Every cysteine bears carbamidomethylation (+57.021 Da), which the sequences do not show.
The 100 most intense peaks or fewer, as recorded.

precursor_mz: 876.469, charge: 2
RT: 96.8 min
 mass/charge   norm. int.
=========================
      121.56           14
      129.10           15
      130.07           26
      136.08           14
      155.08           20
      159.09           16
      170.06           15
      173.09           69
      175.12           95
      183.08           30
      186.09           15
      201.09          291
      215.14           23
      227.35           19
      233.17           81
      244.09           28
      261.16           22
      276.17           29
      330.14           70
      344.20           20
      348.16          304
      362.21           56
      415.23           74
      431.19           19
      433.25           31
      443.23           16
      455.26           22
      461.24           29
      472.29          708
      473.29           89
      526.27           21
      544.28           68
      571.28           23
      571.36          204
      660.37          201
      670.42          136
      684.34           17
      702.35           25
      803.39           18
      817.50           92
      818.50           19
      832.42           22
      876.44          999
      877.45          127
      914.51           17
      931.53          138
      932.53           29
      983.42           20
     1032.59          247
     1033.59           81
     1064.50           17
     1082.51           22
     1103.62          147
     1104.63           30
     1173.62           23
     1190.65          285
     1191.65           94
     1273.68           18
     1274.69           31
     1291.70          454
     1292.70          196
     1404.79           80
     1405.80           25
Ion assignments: 175.12 (y_1 +R), 276.17 (y_2 +T), 472.29 (y_4 +PV), 571.36 (y_5 +V), 670.42 (y_6 +V), 817.50 (y_7 +F), 931.53 (y_8 +N), 1032.59 (y_9 +T), 1103.62 (y_10 +A), 1190.65 (y_11 +S), 1291.70 (y_12 +T), 1404.79 (y_13 +I), 201.09 (b_2 +EA), 348.16 (b_3 +F), 461.24 (b_4 +I), 1082.51 (b_10), 455.26 (y_4-NH3), 914.51 (y_8-NH3), 1173.62 (y_11-NH3), 183.08 (b_2-H2O), 330.14 (b_3-H2O), 443.23 (b_4-H2O), 544.28 (b_5-H2O), 702.35 (b_7-H2O), 803.39 (b_8-H2O), 1064.50 (b_10-H2O), 173.09 (a_2), 433.25 (a_4), 215.14 (internal IT), 233.17 (internal FI-CO), 261.16 (internal FI), 344.20 (internal FIT-H2O), 362.21 (internal FIT), 473.29 (y_4 13C), 818.50 (y_7 13C), 932.53 (y_8 13C), 1033.59 (y_9 13C), 1104.63 (y_10 13C), 1191.65 (y_11 13C), 1292.70 (y_12 13C), 1405.80 (y_13 13C)
Proposed peptide: EAFITSATNFVVPVTR
Assignment confidence: 0.99
PTMs: none | Elemental formula: C80H126N20O24 | Theoretical neutral mass: 1750.9254 Da | Bond coverage: 13 of 15 | Protein match: Probable branched-chain-amino-acid aminotransferase (Pden_3425, A1B7K2) | Position in protein: 239-254 | Precursor neutral mass: 1750.923 Da | Residues whose order the peaks leave open: E1-A2, P13-V14

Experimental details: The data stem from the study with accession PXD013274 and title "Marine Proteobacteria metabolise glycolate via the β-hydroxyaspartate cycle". Sampled organism(s): Paracoccus denitrificans PD1222. Recorded for this sample: strain: PD1222; material: cells; time: mid-exponential phase; extract: SDS lysate, tryptic peptides (SP3). The peptides result from digestion with trypsin. Data were collected on Q Exactive.